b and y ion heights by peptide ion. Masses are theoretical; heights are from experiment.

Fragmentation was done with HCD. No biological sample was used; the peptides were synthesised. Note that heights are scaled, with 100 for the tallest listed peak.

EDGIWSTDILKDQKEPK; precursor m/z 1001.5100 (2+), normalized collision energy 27
[1758.854, 14] "b15", [1587.838, 22] "y13", [1401.758, 30] "y12", [1373.658, 13] "b12",
[1314.726, 18] "y11", [1213.679, 15] "y10", [1098.652, 10] "y9", [1017.452, 7] "b9",
[985.568, 20] "y8", [936.989, 15] "y16(2+)", [928.457, 6] "b16(2+)", [879.475, 64] "y15(2+)",
[872.484, 16] "y7", [794.422, 58] "y13(2+)", [744.389, 16] "y6", [701.383, 17] "y12(2+)",
[688.294, 6] "b6", [629.362, 24] "y5", [601.262, 11] "b5", [415.182, 16] "b4",
[373.208, 9] "y3", [302.098, 18] "b3", [244.166, 100] "y2", [147.113, 5] "y1"

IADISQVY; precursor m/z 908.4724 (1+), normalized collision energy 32
[727.398, 12] "b7", [628.330, 18] "b6", [500.271, 15] "b5", [413.239, 17] "b4",
[409.208, 5] "y3", [300.155, 100] "b3", [281.150, 11] "y2", [185.128, 13] "b2",
[182.081, 13] "y1"

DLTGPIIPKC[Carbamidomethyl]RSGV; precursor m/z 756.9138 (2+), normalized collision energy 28
[1284.709, 3] "y12", [1183.662, 8] "y11", [1126.640, 10] "y10", [1029.587, 3] "y9",
[916.503, 15] "y8", [803.419, 100] "y7", [710.408, 9] "b7", [706.366, 2] "y6",
[699.400, 8] "y13(2+)", [669.864, 1] "b12(2+)", [642.858, 31] "y12(2+)", [626.348, 2] "b11(2+)",
[597.324, 12] "b6", [592.334, 31] "y11(2+)", [578.271, 4] "y5", [563.824, 20] "y10(2+)",
[484.240, 3] "b5", [458.755, 3] "y8(2+)", [418.241, 2] "y4", [402.213, 2] "y7(2+)",
[387.187, 2] "b4", [330.166, 4] "b3", [229.118, 10] "b2"

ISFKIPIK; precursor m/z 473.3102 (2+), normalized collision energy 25
[832.529, 81] "y7", [799.508, 31] "b7", [745.497, 74] "y6", [686.424, 13] "b6",
[598.429, 21] "y5", [589.371, 20] "b5", [476.287, 14] "b4", [470.334, 17] "y4",
[416.768, 100] "y7(2+)", [373.252, 36] "y6(2+)", [357.250, 34] "y3", [348.192, 1] "b3",
[343.715, 8] "b6(2+)", [260.197, 3] "y2", [201.123, 34] "b2", [147.113, 35] "y1"

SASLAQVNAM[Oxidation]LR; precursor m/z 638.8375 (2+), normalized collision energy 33
[1118.599, 8] "y10", [1031.567, 10] "y9", [918.483, 100] "y8", [847.445, 91] "y7",
[719.387, 79] "y6", [657.357, 2] "b7", [620.318, 74] "y5", [558.288, 4] "b6",
[506.276, 14] "y4", [459.745, 3] "y8(2+)", [435.238, 10] "y3", [430.230, 14] "b5",
[424.226, 4] "y7(2+)", [360.197, 1] "y6(2+)", [359.193, 13] "b4", [288.203, 8] "y2",
[246.108, 57] "b3", [175.119, 11] "y1", [159.076, 34] "b2"

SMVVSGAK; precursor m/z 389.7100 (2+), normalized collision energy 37
[691.381, 2] "y7", [560.340, 47] "y6", [461.272, 48] "y5", [362.203, 100] "y4",
[318.148, 2] "b3", [275.171, 36] "y3", [219.080, 32] "b2", [218.150, 22] "y2",
[147.113, 36] "y1"

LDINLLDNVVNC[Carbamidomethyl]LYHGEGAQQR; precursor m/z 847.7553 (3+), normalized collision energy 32
[1859.845, 1] "y16", [1630.775, 1] "y14", [1531.707, 15] "y13", [1432.639, 29] "y12",
[1318.596, 16] "y11", [1214.587, 3] "y21(2+)", [1158.565, 18] "y10", [1157.074, 4] "y20(2+)",
[1100.532, 25] "y19(2+)", [1045.481, 48] "y9", [1043.510, 27] "y18(2+)", [1010.552, 2] "b9",
[986.968, 100] "y17(2+)", [930.426, 97] "y16(2+)", [882.418, 79] "y8", [872.913, 52] "y15(2+)",
[815.891, 24] "y14(2+)", [797.440, 3] "b7", [766.357, 71] "y13(2+)", [745.359, 89] "y7",
[716.823, 46] "y12(2+)", [688.337, 11] "y6", [682.413, 5] "b6", [659.802, 16] "y11(2+)",
[579.786, 5] "y10(2+)", [569.329, 45] "b5", [559.295, 39] "y5", [523.244, 6] "y9(2+)",
[502.273, 5] "y4", [456.245, 88] "b4", [441.712, 11] "y8(2+)", [431.236, 10] "y3",
[342.202, 30] "b3", [303.178, 8] "y2", [229.118, 59] "b2", [175.119, 14] "y1"

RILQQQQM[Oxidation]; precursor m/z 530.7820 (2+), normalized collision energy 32
[895.511, 49] "b7", [767.452, 86] "b6", [639.394, 71] "b5", [550.229, 2] "y4",
[511.335, 100] "b4", [448.259, 7] "b7(2+)", [422.170, 6] "y3", [384.230, 7] "b6(2+)",
[383.277, 80] "b3", [320.200, 11] "b5(2+)", [294.112, 25] "y2", [270.192, 21] "b2",
[256.171, 7] "b4(2+)", [166.053, 92] "y1"

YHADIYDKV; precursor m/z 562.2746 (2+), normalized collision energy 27
[1006.463, 8] "b8", [960.479, 5] "y8", [878.368, 55] "b7", [823.420, 100] "y7",
[763.341, 26] "b6", [752.383, 17] "y6", [637.356, 9] "y5", [600.278, 28] "b5",
[524.271, 7] "y4", [503.735, 6] "b8(2+)", [487.194, 15] "b4", [480.743, 68] "y8(2+)",
[372.167, 17] "b3", [361.208, 12] "y3", [301.130, 99] "b2", [246.181, 22] "y2",
[118.086, 5] "y1"